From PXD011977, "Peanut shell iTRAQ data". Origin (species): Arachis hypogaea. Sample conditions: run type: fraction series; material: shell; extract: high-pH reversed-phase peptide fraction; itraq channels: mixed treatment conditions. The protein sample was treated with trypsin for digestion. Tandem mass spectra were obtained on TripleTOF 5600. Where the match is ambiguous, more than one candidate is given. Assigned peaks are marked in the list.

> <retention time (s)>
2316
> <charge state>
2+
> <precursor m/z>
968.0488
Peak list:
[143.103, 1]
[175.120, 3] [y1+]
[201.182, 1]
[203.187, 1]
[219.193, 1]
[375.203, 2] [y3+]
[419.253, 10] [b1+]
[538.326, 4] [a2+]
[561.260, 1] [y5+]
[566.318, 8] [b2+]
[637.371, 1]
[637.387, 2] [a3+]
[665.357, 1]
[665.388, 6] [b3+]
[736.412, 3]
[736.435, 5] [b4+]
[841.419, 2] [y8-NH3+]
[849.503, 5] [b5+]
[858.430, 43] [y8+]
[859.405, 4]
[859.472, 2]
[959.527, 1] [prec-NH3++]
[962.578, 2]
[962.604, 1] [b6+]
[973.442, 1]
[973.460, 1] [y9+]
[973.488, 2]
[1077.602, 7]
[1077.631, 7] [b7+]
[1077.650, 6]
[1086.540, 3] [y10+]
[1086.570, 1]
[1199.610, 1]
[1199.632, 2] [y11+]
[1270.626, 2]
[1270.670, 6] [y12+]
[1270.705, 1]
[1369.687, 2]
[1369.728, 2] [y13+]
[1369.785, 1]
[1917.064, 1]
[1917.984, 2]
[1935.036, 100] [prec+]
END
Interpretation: [+304.2054]-NFVAILDPVTGEAER
Confidence: 0.99
Mods: an iTRAQ 8-plex tag on the N-terminus; Chemical formula: C79[13C]7H139N22[15N]O27; Calculated mass: 1934.0416 Da; Precursor error: +21.4 ppm; Share of listed intensity explained: 82%; Backbone bonds with an ion: 10 of 14; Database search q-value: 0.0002; Organism: Arachis hypogaea; Residues whose order the peaks leave open: P8-T10, G11-E12, A13-E14